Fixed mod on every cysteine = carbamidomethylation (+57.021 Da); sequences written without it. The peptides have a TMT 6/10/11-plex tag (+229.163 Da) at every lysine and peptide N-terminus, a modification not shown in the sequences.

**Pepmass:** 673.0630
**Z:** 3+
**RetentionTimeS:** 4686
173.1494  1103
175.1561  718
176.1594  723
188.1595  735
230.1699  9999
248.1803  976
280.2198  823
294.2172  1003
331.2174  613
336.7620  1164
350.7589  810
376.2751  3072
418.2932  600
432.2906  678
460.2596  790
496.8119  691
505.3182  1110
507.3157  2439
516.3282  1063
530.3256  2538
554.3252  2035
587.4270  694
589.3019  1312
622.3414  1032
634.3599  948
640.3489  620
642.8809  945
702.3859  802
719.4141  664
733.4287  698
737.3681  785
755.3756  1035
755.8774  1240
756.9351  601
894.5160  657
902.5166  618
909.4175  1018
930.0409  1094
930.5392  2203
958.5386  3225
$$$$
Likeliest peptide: TEELKPQVEEK [near certain, 99%]
PTMs: only the fixed ones
Backbone bonds with an ion: 9 of 10
Protein match: Ras GTPase-activating protein-binding protein 2 (G3bp2, P97379)
Species: Mus musculus
Order not shown by the fragments: P6-Q7
Labelled peaks: 230.17 -> intact tag; 331.22 -> b1; 376.28 -> y1; 460.26 -> b2; 505.32 -> y2; 530.33 -> b5++; 589.30 -> b3; 634.36 -> y3; 642.88 -> b7++; 702.39 -> b4; 733.43 -> y4; 756.94 -> b9++; 958.54 -> y6

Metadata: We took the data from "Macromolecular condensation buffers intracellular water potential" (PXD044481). The material is from Mus musculus. Sample conditions: material: primary lung fibroblasts; tmt channels: control, hypoosmotic, hyperosmotic, low temperature, high temperature (duplicates) mixed in one run. Proteolysis was carried out with trypsin. Instrument = Q Exactive; fragmentation = HCD.